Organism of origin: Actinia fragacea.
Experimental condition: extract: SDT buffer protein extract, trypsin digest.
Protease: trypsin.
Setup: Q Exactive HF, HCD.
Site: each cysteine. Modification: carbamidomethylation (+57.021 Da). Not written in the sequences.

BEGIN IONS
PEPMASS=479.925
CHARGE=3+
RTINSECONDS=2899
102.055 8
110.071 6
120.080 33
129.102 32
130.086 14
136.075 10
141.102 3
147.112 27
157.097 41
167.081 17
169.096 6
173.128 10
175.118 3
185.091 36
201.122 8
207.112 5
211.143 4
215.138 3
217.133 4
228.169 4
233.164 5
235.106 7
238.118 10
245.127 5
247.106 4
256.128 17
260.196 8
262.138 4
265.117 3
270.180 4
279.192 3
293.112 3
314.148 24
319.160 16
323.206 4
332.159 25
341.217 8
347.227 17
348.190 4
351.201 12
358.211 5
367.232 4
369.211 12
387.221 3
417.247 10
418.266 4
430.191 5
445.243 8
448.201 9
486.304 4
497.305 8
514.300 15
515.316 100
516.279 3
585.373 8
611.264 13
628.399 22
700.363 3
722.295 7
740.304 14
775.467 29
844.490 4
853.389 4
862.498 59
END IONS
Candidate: VKLPFIEYEGDK - 99%
Calculated mass: 1436.7551 Da
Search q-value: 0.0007
Protein match: Failed axon connections homolog (LOC116292858, A0A6P8HM51)
Order not fixed by the main ion series: V1-K2, L3-F5
Matched peaks:
102.055 Imm-E
120.080 Imm-F
129.102 y1-H2O
130.086 y1-NH3
136.075 Imm-Y
147.112 y1
211.143 b2-NH3
228.169 b2
262.138 y2
319.160 y3
341.217 b6-NH3(2+)
358.211 internal-LPF
430.191 y4-H2O
448.201 y4
486.304 internal-KLPF
585.373 b5
611.264 y5
722.295 y6-H2O
740.304 y6
853.389 y7